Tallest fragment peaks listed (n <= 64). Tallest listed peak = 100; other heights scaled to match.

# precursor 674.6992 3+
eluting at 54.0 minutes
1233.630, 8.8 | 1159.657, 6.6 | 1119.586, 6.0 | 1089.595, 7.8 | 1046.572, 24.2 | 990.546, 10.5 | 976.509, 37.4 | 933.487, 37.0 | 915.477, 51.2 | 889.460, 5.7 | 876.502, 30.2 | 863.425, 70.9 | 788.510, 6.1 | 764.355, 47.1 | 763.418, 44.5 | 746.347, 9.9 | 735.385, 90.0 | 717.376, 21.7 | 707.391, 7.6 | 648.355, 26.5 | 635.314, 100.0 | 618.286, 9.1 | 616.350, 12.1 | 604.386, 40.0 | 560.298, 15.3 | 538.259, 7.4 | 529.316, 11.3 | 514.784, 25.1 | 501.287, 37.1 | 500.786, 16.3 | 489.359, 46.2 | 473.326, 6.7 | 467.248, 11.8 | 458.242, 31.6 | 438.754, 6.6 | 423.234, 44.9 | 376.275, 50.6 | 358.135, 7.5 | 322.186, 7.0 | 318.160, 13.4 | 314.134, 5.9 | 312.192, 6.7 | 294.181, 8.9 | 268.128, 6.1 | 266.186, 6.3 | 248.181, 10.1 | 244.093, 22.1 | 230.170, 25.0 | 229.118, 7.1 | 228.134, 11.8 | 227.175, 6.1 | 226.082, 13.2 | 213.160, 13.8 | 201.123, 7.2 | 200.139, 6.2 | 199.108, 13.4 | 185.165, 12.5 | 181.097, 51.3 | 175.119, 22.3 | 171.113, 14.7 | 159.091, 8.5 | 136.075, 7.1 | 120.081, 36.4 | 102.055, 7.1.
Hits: {"[TMT6plex]-GVDFSPTLLVEPDTFR": 0.99}
Mods: a TMT 6/10/11-plex tag on the N-terminus
Formula: C90[13C]4H145N20[15N]O28
Bonds covered: 12 of 15
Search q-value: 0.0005
Precursor neutral mass: 2021.076 Da
Fragment assignments: 102.055 [immonium E], 120.081 [immonium F], 171.113 [int. PT-CO], 175.119 [y1], 181.097 [int. PT-H2O], 185.165 [int. LV-CO], 199.108 [int. PT], 201.123 [int. VE-CO], 213.160 [int. LV], 227.175 [int. LL], 229.118 [int. VE], 230.170 [whole tag], 294.181 [int. PTL-H2O], 312.192 [int. PTL], 314.134 [int. PDT], 318.160 [y5++], 322.186 [y2], 423.234 [y3], 501.287 [b3], 538.259 [y4], 618.286 [y5-NH3], 635.314 [y5], 648.355 [b4], 707.391 [a5], 717.376 [b5-H2O], 735.385 [b5], 746.347 [y6-H2O], 764.355 [y6], 863.425 [y7], 915.477 [b7-H2O], 933.487 [b7], 976.509 [y8], 1046.572 [b8], 1089.595 [y9], 1159.657 [b9]

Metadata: The sample is from Oceanidesulfovibrio marinus. The sample: run type: fraction series; strain: CS1; material: cells. The peptides result from digestion with trypsin. Instrument = Q Exactive Plus; fragmentation = HCD.